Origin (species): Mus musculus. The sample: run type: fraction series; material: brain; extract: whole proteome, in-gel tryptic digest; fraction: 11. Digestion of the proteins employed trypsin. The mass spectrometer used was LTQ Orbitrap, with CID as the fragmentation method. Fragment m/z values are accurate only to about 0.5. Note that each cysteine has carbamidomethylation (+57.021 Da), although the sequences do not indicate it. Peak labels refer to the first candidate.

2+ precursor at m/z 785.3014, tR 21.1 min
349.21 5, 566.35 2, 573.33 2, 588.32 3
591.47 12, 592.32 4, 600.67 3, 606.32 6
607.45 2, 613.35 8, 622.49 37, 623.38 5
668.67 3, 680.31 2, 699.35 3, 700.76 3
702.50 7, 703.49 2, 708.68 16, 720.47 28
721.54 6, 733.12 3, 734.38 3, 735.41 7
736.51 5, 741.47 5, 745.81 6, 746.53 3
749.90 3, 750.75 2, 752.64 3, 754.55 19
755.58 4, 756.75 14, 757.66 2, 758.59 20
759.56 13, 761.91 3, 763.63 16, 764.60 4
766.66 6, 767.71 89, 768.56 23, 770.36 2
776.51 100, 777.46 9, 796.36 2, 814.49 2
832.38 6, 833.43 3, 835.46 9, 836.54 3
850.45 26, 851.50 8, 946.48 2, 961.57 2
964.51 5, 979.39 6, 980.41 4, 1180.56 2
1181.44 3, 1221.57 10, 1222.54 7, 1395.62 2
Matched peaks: {"y_6": 591.47, "y_7": 720.47, "y_8": 835.46, "y_9": 964.51, "y_12": 1221.57, "y_14²⁺": 708.68, "y_15²⁺": 756.75, "b_4": 349.21, "b_7": 606.32, "b_8": 735.41, "b_9": 850.45, "b_10": 979.39, "b_12": 1180.56, "b_15": 1395.62, "y_7-H2O": 702.50, "y_9-H2O": 946.48, "b_7-H2O": 588.32, "b_9-H2O": 832.38, "precursor-H2O²⁺": 776.51, "y_6 iso1": 592.32, "b_7 iso1": 607.45, "y_7 iso1": 721.54, "b_9-H2O iso1": 833.43, "y_8 iso1": 836.54, "b_9 iso1": 851.50, "b_10 iso1": 980.41, "y_12 iso1": 1222.54}
Proposed peptides:
1. GPGDGAEEDESNTGGR with a sodium ion in place of a proton (+21.982 Da) (unlocalised) (0.90)
Protein match: Cell cycle exit and neuronal differentiation protein 1 (Cend1, Q9JKC6)
Taxon: Mus musculus
Measured neutral mass: 1568.588 Da